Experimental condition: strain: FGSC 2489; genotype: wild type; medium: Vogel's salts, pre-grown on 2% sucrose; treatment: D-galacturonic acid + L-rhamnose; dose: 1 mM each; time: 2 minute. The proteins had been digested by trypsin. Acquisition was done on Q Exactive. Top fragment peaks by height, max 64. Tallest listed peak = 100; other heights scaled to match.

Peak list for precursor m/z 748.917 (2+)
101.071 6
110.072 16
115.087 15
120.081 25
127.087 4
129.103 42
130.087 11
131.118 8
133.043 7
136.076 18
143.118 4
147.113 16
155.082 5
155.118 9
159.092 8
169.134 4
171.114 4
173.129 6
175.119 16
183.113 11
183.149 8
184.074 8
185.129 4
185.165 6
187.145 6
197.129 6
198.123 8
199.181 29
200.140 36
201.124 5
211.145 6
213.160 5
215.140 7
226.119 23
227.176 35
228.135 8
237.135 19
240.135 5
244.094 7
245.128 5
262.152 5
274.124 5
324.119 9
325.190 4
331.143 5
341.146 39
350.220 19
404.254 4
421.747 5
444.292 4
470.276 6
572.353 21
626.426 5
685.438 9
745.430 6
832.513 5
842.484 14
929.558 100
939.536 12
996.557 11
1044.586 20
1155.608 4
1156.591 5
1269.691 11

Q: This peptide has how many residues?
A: 14 residues in total.

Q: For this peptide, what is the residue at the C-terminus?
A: Arginine [R].

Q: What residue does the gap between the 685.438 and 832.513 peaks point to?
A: The spacing of 147.075 matches phenylalanine (F), whose residue mass is 147.068.

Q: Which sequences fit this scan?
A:
1. NLPQDPFLGAGLVR, probability 0.99

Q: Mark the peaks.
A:
y1: 175.119
y4: 444.292
y6: 572.353
y7: 685.438
y8: 832.513
y9: 929.558
y10: 1044.586
y12: 1269.691
b2: 228.135
b3: 325.190
y11-NH3: 1155.608
a2: 200.140
internal PQD: 341.146
imm. Q: 101.071
imm. F: 120.081

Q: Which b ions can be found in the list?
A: b2 and b3.

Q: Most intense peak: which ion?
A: Peak at m/z 929.558, assigned y9: the last 9 residues (PFLGAGLVR), charge 1+.